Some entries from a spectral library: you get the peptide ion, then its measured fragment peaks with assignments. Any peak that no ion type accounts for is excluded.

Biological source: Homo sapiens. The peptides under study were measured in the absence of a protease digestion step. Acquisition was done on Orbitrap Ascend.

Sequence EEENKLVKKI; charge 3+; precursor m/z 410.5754
m/z 231.098 intensidad 91 (a2+)
m/z 241.083 intensidad 264 (b2-H2O+)
m/z 243.170 intensidad 80 (y2-NH3+)
m/z 260.197 intensidad 342 (y2+)
m/z 388.293 intensidad 250 (y3+)
m/z 469.351 intensidad 66 (y4-H2O+)
m/z 487.361 intensidad 250 (y4+)
m/z 541.304 intensidad 59 (b9-NH3++)
m/z 600.446 intensidad 135 (y5+)
m/z 612.266 intensidad 68 (b5-H2O+)
m/z 725.346 intensidad 172 (b6-H2O+)
m/z 824.417 intensidad 102 (b7-H2O+)
m/z 825.557 intensidad 139 (y7-NH3+)
m/z 842.582 intensidad 238 (y7+)
m/z 953.615 intensidad 492 (y8-H2O+)
m/z 971.628 intensidad 220 (y8+)
m/z 1080.598 intensidad 267 (b9-H2O+)
m/z 1098.617 intensidad 999 (b9+)
Chance of being right: 0.99

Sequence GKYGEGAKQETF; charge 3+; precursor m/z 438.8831
m/z 120.081 intensidad 999 (immonium F)
m/z 129.066 intensidad 34 (internal-GA)
m/z 136.076 intensidad 162 (immonium Y)
m/z 166.087 intensidad 534 (y1+)
m/z 169.097 intensidad 41 (b2-NH3+)
m/z 186.124 intensidad 245 (b2+)
m/z 221.092 intensidad 41 (internal-YG)
m/z 258.109 intensidad 36 (internal-QE)
m/z 267.135 intensidad 53 (y2+)
m/z 331.178 intensidad 89 (b3-H2O+)
m/z 349.187 intensidad 77 (b3+)
m/z 350.135 intensidad 38 (internal-YGE)
m/z 406.208 intensidad 32 (b4+)
m/z 460.234 intensidad 53 (b9++)
m/z 487.251 intensidad 32 (internal-KQET)
m/z 516.246 intensidad 30 (b10-NH3++)
m/z 524.757 intensidad 83 (b10++)
m/z 535.252 intensidad 75 (b5+)
m/z 592.273 intensidad 40 (b6+)
m/z 645.298 intensidad 49 (b7-H2O+)
m/z 652.330 intensidad 40 (y5+)
m/z 663.310 intensidad 121 (b7+)
m/z 791.407 intensidad 82 (b8+)
m/z 901.450 intensidad 55 (b9-H2O+)
m/z 1121.554 intensidad 50 (a11+)
m/z 1131.541 intensidad 156 (b11-H2O+)
m/z 1149.555 intensidad 85 (b11+)
Chance of being right: 0.99

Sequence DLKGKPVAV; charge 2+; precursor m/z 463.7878
m/z 189.124 intensidad 100 (y2+)
m/z 201.124 intensidad 279 (a2+)
m/z 314.219 intensidad 31 (internal-KGK)
m/z 341.220 intensidad 55 (y7-NH3++)
m/z 382.245 intensidad 43 (internal-GKPV)
m/z 385.245 intensidad 95 (y4+)
m/z 405.249 intensidad 73 (b8++)
m/z 455.277 intensidad 55 (parent-NH3++)
m/z 570.362 intensidad 284 (y6+)
m/z 698.458 intensidad 439 (y7+)
m/z 738.453 intensidad 74 (b7+)
m/z 781.495 intensidad 228 (a8+)
m/z 809.484 intensidad 40 (b8+)
m/z 811.540 intensidad 273 (y8+)
m/z 926.568 intensidad 999 (parent+)
Chance of being right: 0.99